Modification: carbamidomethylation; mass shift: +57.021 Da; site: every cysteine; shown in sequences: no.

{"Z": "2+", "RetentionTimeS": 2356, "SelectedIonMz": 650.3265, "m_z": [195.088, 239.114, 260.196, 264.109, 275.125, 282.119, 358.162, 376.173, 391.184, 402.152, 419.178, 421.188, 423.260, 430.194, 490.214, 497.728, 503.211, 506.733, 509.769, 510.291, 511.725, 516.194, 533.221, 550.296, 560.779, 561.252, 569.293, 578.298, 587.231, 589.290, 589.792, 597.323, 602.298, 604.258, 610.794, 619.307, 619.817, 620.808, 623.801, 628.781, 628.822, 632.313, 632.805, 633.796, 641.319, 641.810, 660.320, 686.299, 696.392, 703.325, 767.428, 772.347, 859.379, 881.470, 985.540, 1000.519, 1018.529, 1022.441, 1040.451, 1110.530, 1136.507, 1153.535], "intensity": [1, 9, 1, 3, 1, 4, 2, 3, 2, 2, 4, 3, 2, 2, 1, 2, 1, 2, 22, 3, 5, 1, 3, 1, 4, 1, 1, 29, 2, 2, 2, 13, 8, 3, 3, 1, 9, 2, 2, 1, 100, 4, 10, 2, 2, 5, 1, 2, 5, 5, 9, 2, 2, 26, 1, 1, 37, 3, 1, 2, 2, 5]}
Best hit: [Carbamyl]-THHNAVSSYIK
Posterior probability: 0.75
Other possibilities: none close
Ion assignments: y2 (260.196); y3 (423.260); y4 (510.291); y5 (597.323); y6 (696.392); y7 (767.428); y8 (881.470); y9 (1018.529); y9²⁺ (509.769); y10²⁺ (578.298); b2 (282.119); b3 (419.178); b4 (533.221); b5 (604.258); b6 (703.325); b9 (1040.451); b10 (1153.535); y9-H2O (1000.519); y10-H2O²⁺ (569.293); b2-H2O (264.109); b4-NH3 (516.194); b5-NH3 (587.231); b6-NH3 (686.299); b7-H2O (772.347); b8-H2O (859.379); b8-H2O²⁺ (430.194); b9-H2O (1022.441); b9-H2O²⁺ (511.725); b10-NH3 (1136.507); a3 (391.184); precursor-H2O²⁺ (641.319); precursor-NH3²⁺ (641.810); int(HH) (275.125)

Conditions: The protease used was trypsin. Fragment spectra were generated by CID and measured on LTQ Orbitrap.